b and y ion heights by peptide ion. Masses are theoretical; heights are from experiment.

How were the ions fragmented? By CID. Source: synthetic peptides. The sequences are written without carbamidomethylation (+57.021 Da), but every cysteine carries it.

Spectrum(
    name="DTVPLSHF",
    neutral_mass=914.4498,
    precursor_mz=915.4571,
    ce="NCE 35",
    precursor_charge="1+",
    x=[303.145,390.177,413.203,503.261,600.314,613.319,699.382,750.378,800.430],
    abundance=[8,11,1,1,100,2,5,21,15],
    ion=["y2","y3","b4","y4","y5","b6","y6","b7","y7"]
)

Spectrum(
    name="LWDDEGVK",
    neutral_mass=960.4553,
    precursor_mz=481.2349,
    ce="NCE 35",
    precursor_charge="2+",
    x=[300.171,303.203,415.198,424.693,432.245,530.225,547.272,662.299,815.357,848.378],
    abundance=[37,2,3,4,6,3,6,100,2,18],
    ion=["b2","y3","b3","y7^2+","y4","b4","y5","y6","b7","y7"]
)

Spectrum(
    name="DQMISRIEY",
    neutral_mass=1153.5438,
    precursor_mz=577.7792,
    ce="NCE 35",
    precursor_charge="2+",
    x=[182.081,244.093,311.124,366.179,375.133,390.716,422.721,424.208,456.236,487.242,488.217,520.266,667.341,731.350,780.425,844.435,911.466,973.477],
    abundance=[24,47,13,4,40,2,5,10,3,100,38,3,75,26,47,67,55,90],
    ion=["y1","b2","y2","b6^2+","b3","y6^2+","b7^2+","y3","y7^2+","b8^2+","b4","y8^2+","y5","b6","y6","b7","y7","b8"]
)

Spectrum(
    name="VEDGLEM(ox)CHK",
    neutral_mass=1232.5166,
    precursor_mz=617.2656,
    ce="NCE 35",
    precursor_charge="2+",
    x=[229.118,284.172,344.145,401.167,417.186,444.202,445.697,503.210,514.251,544.213,567.731,591.238,643.293,720.280,790.329,833.364,890.386,1005.413,1087.418,1134.455],
    abundance=[14,3,12,3,2,8,37,100,6,2,22,23,5,42,2,8,31,45,12,2],
    ion=["b2","y2","b3","b4","y6^2+","y3","y7^2+","y8^2+","b5","b9^2+","y9^2+","y4","b6","y5","b7","y6","y7","y8","b9","y9"]
)

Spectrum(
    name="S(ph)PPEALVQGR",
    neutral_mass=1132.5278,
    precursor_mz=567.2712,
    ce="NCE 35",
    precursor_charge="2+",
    x=[175.119,232.140,265.058,322.198,360.199,362.111,435.246,459.267,483.772,491.154,572.352,643.389,675.275,772.431,774.343,869.484,902.402],
    abundance=[7,31,7,8,100,1,63,78,16,17,27,27,9,51,7,23,10],
    ion=["y1","y2","b2","y6^2+","y3","b3","y8^2+","y4","y9^2+","b4","y5","y6","b6","y7","b7","y8","b8"]
)

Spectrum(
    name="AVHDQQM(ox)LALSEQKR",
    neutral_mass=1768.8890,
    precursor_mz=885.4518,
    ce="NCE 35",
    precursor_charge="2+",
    x=[308.172,423.199,431.272,551.257,560.315,647.347,674.356,679.316,731.870,760.431,800.399,826.351,831.468,849.933,939.435,944.552,1010.472,1091.588,1123.556,1219.646,1339.631,1347.705,1462.732,1595.785],
    abundance=[5,26,16,11,11,53,5,16,11,37,100,11,42,5,16,21,21,16,26,16,11,32,11,11],
    ion=["b3","b4","y3","b5","y4","y5","y11^2+","b6","y12^2+","y6","y13^2+","b7","y7","y14^2+","b8","y8","b9","y9","b10","y10","b12","y11","y12","b14"]
)

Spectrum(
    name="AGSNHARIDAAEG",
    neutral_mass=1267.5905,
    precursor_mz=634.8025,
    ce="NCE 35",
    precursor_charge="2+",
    x=[205.082,276.119,330.141,404.215,462.183,467.200,470.236,497.247,527.257,532.765,538.237,570.773,597.286,599.284,694.338,731.368,802.405,807.422,922.449,939.464,993.486,1064.523],
    abundance=[2,2,1,1,16,5,3,26,2,58,4,4,100,4,3,5,7,3,6,4,4,6],
    ion=["y2","y3","b4","b8^2+","y5","b5","y9^2+","b10^2+","y10^2+","b11^2+","b6","y11^2+","b12^2+","y12^2+","b7","y7","y8","b8","b9","y9","b10","b11"]
)

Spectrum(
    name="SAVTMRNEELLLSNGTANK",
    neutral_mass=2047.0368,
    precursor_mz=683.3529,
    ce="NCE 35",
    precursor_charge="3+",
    x=[245.635,258.145,261.156,302.656,332.193,346.172,359.193,380.692,402.714,433.241,445.213,459.256,490.233,509.735,515.798,566.277,580.320,604.305,622.819,644.841,646.334,691.337,701.862,722.877,760.377,779.913,804.421,808.409,845.433,858.933,889.420,894.451,895.957,917.505,945.491,951.473,981.010,1018.462,1030.589,1131.546,1159.632,1244.630,1357.714],
    abundance=[8,8,14,4,12,4,2,8,8,16,14,16,42,12,20,78,22,60,100,4,24,80,20,66,10,26,86,14,12,40,28,42,34,30,8,64,6,12,6,24,2,12,4],
    ion=["y5^2+","b3","y2","y6^2+","y3","y7^2+","b4","b7^2+","y8^2+","y4","b8^2+","y9^2+","b5","b9^2+","y10^2+","b10^2+","y11^2+","y6","b11^2+","y12^2+","b6","y7","y13^2+","b13^2+","b7","y14^2+","y8","b15^2+","y15^2+","b16^2+","b8","b17^2+","y16^2+","y9","y17^2+","b18^2+","y18^2+","b9","y10","b10","y11","b11","b12"]
)

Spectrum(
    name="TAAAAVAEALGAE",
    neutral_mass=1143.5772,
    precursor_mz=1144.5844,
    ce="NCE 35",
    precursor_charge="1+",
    x=[485.272,556.309,660.320,685.352,756.389,759.388,830.425,869.473,901.463,926.494,972.500,997.531],
    abundance=[2,3,3,8,23,1,2,37,2,45,2,100],
    ion=["b6","b7","y7","b8","b9","y8","y9","b10","y10","b11","y11","b12"]
)

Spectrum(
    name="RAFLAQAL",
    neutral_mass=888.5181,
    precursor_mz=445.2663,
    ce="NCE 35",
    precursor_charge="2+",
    x=[132.102,203.139,331.198,344.200,375.214,379.719,402.235,488.298,559.335,687.394,758.431],
    abundance=[4,18,6,11,1,100,4,7,12,40,34],
    ion=["y1","y2","y3","b6^2+","b3","b7^2+","y4","b4","b5","b6","b7"]
)

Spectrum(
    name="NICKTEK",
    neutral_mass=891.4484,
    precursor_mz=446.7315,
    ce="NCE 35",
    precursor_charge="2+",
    x=[147.113,228.134,258.634,276.155,309.157,333.168,377.203,388.165,389.710,505.298,516.260,617.308,665.329,746.350,778.413],
    abundance=[4,12,2,3,1,6,9,6,23,7,2,3,100,11,3],
    ion=["y1","b2","b4^2+","y2","b5^2+","y5^2+","y3","b3","y6^2+","y4","b4","b5","y5","b6","y6"]
)

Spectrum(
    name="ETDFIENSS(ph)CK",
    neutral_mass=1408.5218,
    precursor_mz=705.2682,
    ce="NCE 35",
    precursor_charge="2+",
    x=[231.098,307.143,338.112,346.124,459.175,474.142,493.193,532.710,561.174,590.223,606.277,675.217,735.320,804.259,849.362,917.343,936.395,1064.412,1179.439,1263.424],
    abundance=[1,6,1,6,2,22,10,12,27,9,28,63,10,100,8,56,4,12,12,2],
    ion=["b2","y2","y5^2+","b3","y7^2+","y3","b4","y8^2+","y4","y9^2+","b5","y5","b6","y6","b7","y7","b8","y8","y9","b10"]
)

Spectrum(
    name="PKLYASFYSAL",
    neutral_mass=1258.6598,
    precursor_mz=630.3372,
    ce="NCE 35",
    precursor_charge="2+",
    x=[203.139,226.155,287.173,290.171,330.689,339.239,404.224,453.234,485.755,502.302,529.271,564.790,573.340,581.811,600.303,660.372,687.335,758.372,807.440,921.435,970.503,1034.519,1057.535,1128.572,1162.614],
    abundance=[33,17,2,14,2,12,2,23,23,38,39,59,100,9,37,55,15,17,56,10,87,21,82,38,6],
    ion=["y2","b2","b5^2+","y3","b6^2+","b3","b7^2+","y4","b8^2+","b4","b9^2+","b10^2+","b5","y10^2+","y5","b6","y6","y7","b7","y8","b8","y9","b9","b10","y10"]
)